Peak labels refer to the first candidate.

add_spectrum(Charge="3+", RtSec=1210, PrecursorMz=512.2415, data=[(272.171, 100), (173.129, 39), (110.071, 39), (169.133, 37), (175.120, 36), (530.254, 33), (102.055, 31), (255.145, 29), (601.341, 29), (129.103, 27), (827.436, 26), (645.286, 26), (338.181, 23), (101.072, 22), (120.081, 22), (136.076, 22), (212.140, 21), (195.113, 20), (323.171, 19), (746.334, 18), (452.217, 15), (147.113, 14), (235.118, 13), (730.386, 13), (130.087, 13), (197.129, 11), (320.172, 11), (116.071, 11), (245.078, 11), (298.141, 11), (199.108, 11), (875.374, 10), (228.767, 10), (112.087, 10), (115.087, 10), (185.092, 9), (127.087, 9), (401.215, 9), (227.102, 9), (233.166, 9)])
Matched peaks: 101.072: immonium Q | 102.055: immonium E | 110.071: immonium H | 112.087: immonium R-NH3 | 173.129: a2 | 175.120: y1 | 195.113: int(PP) | 199.108: int(EP-CO) | 227.102: int(EP) | 235.118: int(HP) | 245.078: int(DE) | 255.145: y2-NH3 | 272.171: y2 | 320.172: b3-H2O | 323.171: int(PPQ) | 338.181: b3 | 401.215: y3 | 452.217: int(PPQE) | 530.254: y4 | 645.286: y5 | 746.334: y6 | 875.374: y7
Matches:
#1 TVHPPQETDEEPR 99%
Modified residues: none; Chemical formula: C64H99N19O25; Backbone bonds with an ion: 8 of 12; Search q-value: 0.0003; Taxon: Drosophila melanogaster; Observed mass: 1533.703 Da; Residues the ladder does not order: T1-H3, P4-Q6

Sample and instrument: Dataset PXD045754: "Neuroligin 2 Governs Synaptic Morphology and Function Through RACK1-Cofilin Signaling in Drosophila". Sample from Drosophila melanogaster. Recorded for this sample: extract: affinity pull-down. Peptides were generated by digestion with trypsin. The mass spectrometer used was Q Exactive, with HCD as the fragmentation method.